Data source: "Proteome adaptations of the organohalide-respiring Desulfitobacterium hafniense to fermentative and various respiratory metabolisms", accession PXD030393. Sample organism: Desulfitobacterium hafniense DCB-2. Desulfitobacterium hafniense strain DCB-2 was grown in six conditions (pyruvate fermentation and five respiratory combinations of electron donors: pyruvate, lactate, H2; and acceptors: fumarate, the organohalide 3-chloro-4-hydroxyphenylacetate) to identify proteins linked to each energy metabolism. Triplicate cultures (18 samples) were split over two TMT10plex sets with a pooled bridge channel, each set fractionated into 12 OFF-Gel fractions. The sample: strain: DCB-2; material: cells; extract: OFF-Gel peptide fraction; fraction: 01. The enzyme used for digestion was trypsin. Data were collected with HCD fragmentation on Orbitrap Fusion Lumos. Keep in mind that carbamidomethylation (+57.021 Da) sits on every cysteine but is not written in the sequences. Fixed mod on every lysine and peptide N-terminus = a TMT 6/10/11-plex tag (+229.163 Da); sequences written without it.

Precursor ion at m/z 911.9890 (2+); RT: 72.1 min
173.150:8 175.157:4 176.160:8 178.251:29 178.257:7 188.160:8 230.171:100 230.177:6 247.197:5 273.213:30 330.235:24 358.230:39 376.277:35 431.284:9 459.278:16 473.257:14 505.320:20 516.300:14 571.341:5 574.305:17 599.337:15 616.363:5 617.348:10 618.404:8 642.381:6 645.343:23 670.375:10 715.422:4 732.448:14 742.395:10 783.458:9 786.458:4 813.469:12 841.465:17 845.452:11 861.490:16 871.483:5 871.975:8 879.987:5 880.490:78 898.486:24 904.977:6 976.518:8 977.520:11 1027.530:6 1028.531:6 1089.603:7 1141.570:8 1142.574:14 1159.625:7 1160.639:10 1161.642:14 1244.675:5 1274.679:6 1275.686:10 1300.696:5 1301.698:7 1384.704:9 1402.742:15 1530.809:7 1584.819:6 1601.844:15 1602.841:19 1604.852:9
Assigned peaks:
230.171: whole tag
358.230: b1
376.277: y1
898.486: b7-CH4SO
330.235: a1
505.320: y2
861.490: y5
459.278: b2
599.337: b4-CH4SO
516.300: b3
732.448: y4
670.375: b5-CH4SO
1160.639: y8
431.284: a2
783.458: b6-CH4SO
976.518: y6
618.404: y3
1141.570: b9-CH4SO
1089.603: y7
1301.698: y10-CH4SO isotope
1028.531: b8-CH4SO isotope
1027.530: b8-CH4SO
879.987: p-CH4SO(2+)
1300.696: y10-CH4SO
715.422: y4-NH3
Peptide matches:
1. QTGM(+15.99)ALDENLEK (firm, 99%)
Modified residues: oxidation on M4; Formula: C71[13C]8H133N17[15N]2O27S; Calculated monoisotopic mass: 1821.9548 Da; Matched intensity: 46%; Cleavages seen: 11 of 11; Species: Desulfitobacterium hafniense; Observed mass: 1821.963 Da; Order not shown by the fragments: none